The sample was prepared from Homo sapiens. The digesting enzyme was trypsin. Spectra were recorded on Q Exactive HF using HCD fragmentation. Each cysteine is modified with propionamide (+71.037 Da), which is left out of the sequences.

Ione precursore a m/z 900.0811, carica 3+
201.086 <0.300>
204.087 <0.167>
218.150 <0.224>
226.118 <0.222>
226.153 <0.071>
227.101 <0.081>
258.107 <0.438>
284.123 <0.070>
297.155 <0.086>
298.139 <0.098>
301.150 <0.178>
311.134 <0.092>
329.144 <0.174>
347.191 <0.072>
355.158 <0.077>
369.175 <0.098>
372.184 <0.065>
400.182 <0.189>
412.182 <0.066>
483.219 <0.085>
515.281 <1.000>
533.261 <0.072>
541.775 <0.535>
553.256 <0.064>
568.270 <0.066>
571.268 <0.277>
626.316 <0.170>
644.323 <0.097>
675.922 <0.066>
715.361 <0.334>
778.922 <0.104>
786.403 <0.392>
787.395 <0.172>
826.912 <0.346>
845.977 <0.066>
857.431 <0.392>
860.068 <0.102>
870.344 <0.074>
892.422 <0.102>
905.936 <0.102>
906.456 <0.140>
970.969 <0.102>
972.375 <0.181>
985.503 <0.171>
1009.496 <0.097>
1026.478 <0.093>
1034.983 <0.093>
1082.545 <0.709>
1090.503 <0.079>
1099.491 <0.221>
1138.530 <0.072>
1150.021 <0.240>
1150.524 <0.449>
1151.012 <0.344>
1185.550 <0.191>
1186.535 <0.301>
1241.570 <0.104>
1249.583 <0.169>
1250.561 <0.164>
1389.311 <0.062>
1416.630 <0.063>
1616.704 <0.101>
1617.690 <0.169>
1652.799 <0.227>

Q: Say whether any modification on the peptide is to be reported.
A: Modifications to report: none.

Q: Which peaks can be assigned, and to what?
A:
218.150 y2 +AK
347.191 y3 +E
515.281 y5 +PA
644.323 y6 +E
715.361 y7 +A
786.403 y8 +A
857.431 y9 +A
985.503 y10 +Q
1082.545 y11 +P
541.775 y11(2+)
1652.799 y16
826.912 y16(2+)
905.936 y18(2+) +GT
1034.983 y20(2+) +EE
1099.491 y21(2+) +E
1150.021 y22(2+) +T
1185.550 y23(2+) +A
1249.583 y25(2+) +GA
201.086 b2 +AE
258.107 b3 +G
329.144 b4 +A
400.182 b5 +A
1616.704 b16
626.316 y6-H2O
533.261 y11-NH3(2+)
1026.478 y20-NH3(2+)
1090.503 y21-H2O(2+)
311.134 b4-H2O
483.219 b6-H2O
870.344 b9-H2O
301.150 a4
372.184 a5
226.118 PQ internal
226.153 PK internal
227.101 EP internal
297.155 PQA internal
298.139 AEP internal
355.158 EPQ internal
369.175 AAEP internal
568.270 PQAAAE internal
571.268 PKESE internal
1150.524 y22(2+) M+1

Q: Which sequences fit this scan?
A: AEGAATEEEGTPKESEPQAAAEPAEAK
Conf.: near certain

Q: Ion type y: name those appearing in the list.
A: y2, y3, y5, y6, y7, y8, y9, y10, y11, y16, y18, y20, y21, y22, y23 and y25.

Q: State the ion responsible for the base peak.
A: The ion observed at m/z 515.281 is y5. It represents the last 5 residues (PAEAK), charge 1+.

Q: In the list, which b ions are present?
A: b2, b3, b4, b5 and b16.